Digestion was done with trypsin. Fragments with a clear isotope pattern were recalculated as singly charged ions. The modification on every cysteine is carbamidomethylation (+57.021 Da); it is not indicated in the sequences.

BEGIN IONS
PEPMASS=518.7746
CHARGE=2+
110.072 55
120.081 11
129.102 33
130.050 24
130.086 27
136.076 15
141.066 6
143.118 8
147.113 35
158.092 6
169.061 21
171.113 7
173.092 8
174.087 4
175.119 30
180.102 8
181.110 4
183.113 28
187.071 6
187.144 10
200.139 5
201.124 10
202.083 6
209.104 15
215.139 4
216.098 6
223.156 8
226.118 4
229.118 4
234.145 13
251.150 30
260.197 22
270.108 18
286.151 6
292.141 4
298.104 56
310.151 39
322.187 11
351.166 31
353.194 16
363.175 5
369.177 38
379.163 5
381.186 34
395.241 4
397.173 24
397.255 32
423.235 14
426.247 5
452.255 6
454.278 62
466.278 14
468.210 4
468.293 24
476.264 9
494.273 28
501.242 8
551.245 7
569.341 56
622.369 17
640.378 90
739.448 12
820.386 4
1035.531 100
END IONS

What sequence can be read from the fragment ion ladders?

The neutral mass is 1035.535 Da for the 2+ precursor at m/z 518.7746.

Reading the y ions from the C-terminus, with water plus a proton (19.018) as the start:
y1 147.113: +128.095 = K
y2 260.197: +113.084 = L/I
y3 397.255: +137.058 = H
y4 468.293: +71.038 = A
y5 569.341: +101.048 = T
y6 640.378: +71.037 = A
y7 739.448: +99.070 = V
From the last y ion up to MH+: 297.09 = tentatively C(+57.02) + H, order unknown

b series, N-terminal end first, starting from the mass of a proton (1.007):
b? 169.061: +168.054 = an unresolved gap
b? 298.104: +129.043 = E
b? 397.173: +99.069 = V
b? 468.210: +71.037 = A

These steps get as far as (168.054 Da)EVATAHLK, leaving the gaps open. I and L are not distinguished.

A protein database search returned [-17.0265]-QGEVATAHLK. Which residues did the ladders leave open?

[-17.0265]-QG weighs 168.053, for the gap of 168.054.
The peptide's calculated mass is 1035.535 Da.

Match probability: 0.99
Peaks accounted for:
110.072 → immonium H
129.102 → y1-H2O
130.086 → y1-NH3
141.066 → a2
143.118 → int VA-CO
147.113 → y1
169.061 → b2
171.113 → int VA
173.092 → int AT
181.110 → int AH-CO
187.071 → int GE
201.124 → int EV-CO
209.104 → int AH
223.156 → int HL-CO
229.118 → int EV
251.150 → int HL
260.197 → y2
270.108 → a3
292.141 → int TAH-H2O
298.104 → b3
310.151 → int TAH
322.187 → int AHL
369.177 → a4
379.163 → b4-H2O
381.186 → int ATAH
397.173 → b4
397.255 → y3
423.235 → int TAHL
468.210 → b5
468.293 → y4
551.245 → b6-H2O
569.341 → y5
622.369 → y6-H2O
640.378 → y6
739.448 → y7